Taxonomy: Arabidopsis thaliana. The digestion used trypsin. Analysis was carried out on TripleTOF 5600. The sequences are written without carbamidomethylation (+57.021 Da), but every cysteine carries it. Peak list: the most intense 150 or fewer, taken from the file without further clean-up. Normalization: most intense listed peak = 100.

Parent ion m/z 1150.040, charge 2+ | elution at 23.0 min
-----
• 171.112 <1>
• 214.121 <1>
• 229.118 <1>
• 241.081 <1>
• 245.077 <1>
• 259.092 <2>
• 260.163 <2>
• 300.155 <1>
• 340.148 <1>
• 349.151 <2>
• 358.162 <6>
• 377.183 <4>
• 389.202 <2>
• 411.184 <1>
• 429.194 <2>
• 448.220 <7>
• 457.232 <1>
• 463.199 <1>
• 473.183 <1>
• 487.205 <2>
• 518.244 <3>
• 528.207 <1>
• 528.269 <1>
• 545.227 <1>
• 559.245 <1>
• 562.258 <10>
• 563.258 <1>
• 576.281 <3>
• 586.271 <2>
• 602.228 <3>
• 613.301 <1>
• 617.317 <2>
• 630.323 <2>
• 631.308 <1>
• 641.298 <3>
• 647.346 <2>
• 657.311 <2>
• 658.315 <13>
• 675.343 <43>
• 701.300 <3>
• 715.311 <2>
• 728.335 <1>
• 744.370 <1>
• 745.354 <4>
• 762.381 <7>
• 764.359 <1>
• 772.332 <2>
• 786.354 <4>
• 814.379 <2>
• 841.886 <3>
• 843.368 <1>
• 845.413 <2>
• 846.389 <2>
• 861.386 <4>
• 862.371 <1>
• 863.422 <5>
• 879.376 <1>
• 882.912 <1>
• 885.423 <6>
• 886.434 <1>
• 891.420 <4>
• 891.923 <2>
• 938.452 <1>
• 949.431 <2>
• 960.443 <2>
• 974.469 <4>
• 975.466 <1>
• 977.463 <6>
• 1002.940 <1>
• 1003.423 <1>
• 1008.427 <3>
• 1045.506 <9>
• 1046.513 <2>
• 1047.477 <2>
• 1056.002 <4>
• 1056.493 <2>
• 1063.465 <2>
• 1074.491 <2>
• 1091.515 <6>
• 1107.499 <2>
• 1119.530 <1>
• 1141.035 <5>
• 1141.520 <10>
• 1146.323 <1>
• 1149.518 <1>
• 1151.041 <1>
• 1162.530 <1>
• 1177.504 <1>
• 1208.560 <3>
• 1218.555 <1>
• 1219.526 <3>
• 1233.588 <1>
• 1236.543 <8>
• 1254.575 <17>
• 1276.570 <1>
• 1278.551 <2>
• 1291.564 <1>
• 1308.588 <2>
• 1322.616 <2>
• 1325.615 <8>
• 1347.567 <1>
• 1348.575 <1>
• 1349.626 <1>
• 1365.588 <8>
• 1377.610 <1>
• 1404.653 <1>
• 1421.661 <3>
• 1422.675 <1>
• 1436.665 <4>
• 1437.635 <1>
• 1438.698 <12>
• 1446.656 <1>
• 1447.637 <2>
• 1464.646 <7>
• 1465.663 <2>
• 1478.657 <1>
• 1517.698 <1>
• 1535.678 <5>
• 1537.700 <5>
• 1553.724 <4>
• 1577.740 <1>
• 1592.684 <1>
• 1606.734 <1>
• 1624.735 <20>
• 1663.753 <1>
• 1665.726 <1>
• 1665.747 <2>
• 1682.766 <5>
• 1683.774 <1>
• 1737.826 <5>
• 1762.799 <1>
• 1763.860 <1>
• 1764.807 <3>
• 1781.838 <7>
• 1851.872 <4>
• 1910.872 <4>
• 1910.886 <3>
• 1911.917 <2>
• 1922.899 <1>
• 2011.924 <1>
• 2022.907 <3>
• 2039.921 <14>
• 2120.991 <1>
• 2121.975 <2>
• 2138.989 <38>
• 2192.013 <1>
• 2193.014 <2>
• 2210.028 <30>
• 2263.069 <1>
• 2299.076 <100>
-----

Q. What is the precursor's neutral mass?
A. Subtract 1.00728 from the m/z and multiply the result by 2: 2298.065 Da.

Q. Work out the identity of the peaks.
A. y3 +VAA (260.163), y4 +E (389.202), y5 +E (518.244), y6 +V (617.317), y8 +DE (861.386), y9 +L (974.469), y10 +A (1045.506), y11 +Y (1208.560), y12 +N (1322.616), y13 +N (1436.665), y14 +T (1537.700), y15 +S (1624.735), y16 +I (1737.826), y17 +N (1851.872), y18 +A (1922.899), b2 +VN (214.121), b3 +Y (377.183), b4 +A (448.220), b5 +N (562.258), b6 +I (675.343), b7 +S (762.381), b8 +T (863.422), b9 +N (977.463), b10 +N (1091.515), b11 +Y (1254.575), b12 +A (1325.615), b13 +L (1438.698), b14 +D (1553.724), b15 +E (1682.766), b16 +V (1781.838), b17 +E (1910.872), b18 +E (2039.921), b19 +V (2138.989), b20 +A (2210.028), y8-18 (843.368), y15-18 (1606.734), b6-17 (658.315), b7-18 (744.370), b7-17 (745.354), b8-18 (845.413), b8-17 (846.389), b9-17 (960.443), b10-17 (1074.491), b12-17 (1308.588), b13-17 (1421.661), b15-17 (1665.747), b16-17 (1764.807), b18-17 (2022.907), b19-18 (2120.991), b20-18 (2192.013), b20-17 (2193.014), a18 (2011.924), p-18(2+) (1141.035), p-17(2+) (1141.520), p (2299.076), int. VA (171.112), int. LD (229.118), int. EE-18 (241.081), int. DE (245.077), int. EE (259.092), int. ALD (300.155), int. LDE-18 (340.148), int. NYA (349.151), int. LDE (358.162), int. LDEV (457.232), int. EVEE (487.205), b5 isotope (563.258), y9 isotope (975.466), y10 isotope (1046.513), b13-17 isotope (1422.675), b15 isotope (1683.774)

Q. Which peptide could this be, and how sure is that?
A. VNYANISTNNYALDEVEEVAA
Certainty: 99%

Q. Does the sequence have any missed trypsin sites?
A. None present.